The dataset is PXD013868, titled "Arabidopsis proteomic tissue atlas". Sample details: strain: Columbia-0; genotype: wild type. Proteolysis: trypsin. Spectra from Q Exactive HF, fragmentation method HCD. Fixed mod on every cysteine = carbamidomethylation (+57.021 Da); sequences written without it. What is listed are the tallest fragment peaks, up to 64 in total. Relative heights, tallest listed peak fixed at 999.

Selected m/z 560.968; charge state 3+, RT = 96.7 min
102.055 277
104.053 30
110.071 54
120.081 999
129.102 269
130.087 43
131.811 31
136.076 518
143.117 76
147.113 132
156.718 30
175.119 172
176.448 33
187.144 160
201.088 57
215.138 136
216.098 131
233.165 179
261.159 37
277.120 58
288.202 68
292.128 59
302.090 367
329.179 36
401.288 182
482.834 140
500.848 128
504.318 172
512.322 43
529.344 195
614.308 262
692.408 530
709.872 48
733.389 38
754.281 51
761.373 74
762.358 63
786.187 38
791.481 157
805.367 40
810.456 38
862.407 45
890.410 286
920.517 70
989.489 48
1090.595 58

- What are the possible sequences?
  {"QRPTMFEVYQLLR": "very strong, 99%"}

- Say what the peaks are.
  102.055 imm. E | 104.053 imm. M | 120.081 imm. F | 136.076 imm. Y | 175.119 y1 | 277.120 int FE | 288.202 y2 | 292.128 int YQ | 401.288 y3 | 512.322 y4-NH3 | 529.344 y4 | 614.308 b5 | 692.408 y5 | 761.373 b6 | 791.481 y6 | 890.410 b7 | 920.517 y7 | 989.489 b8

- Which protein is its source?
  Probably inactive leucine-rich repeat receptor-like protein kinase At5g48380 (At5g48380, Q9ASS4), residues 575 to 587; it is shared, with other genes numbering 3.

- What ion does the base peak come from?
  Peak at m/z 120.081, assigned imm. F: the immonium ion of phenylalanine.

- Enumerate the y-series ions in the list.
  y1, y2, y3, y4, y5, y6 and y7.

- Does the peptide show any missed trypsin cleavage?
  Zero missed sites.